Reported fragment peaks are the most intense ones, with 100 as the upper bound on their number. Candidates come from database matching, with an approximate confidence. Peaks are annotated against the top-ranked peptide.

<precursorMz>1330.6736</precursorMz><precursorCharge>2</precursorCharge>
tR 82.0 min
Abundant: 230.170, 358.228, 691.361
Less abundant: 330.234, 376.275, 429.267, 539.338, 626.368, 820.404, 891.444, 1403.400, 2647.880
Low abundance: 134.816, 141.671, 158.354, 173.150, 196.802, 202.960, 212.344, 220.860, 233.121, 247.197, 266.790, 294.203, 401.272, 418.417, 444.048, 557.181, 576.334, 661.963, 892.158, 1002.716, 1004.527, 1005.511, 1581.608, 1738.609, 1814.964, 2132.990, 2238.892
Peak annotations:
y1 +K[TMT6plex] 376.275
y2 +Y 539.338
y3 +S 626.368
b1 +[TMT6plex]-Q 358.228
b2 +A 429.267
b3 +F 576.334
b4 +D 691.361
b5 +E 820.404
b6 +A 891.444
b7 +I 1004.527
a1 330.234
a2 401.272
whole tag 230.170
Call: [TMT6plex]-QAFDEAISELDTLNEESYK[TMT6plex] (firm, 99%)
Formula: C111[13C]8H184N24[15N]2O42
Calculated monoisotopic mass: 2659.3271 Da
Precursor mass error: +2.1 ppm
Explained intensity: 63%
Backbone bonds with an ion: 10 of 18
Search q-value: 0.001
From protein: 14-3-3 domain-containing protein (KIW84_057614, A0A9D4X6D3)
Protein positions: 200-218
Neutral mass: 2659.333 Da

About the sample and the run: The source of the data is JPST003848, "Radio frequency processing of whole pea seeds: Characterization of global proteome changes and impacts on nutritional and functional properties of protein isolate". This sample is of Lathyrus oleraceus subsp. oleraceus origin. Experimental condition: material: seed protein isolate. The sample was digested using trypsin. Instrument used: Q Exactive. Fragmentation used: HCD.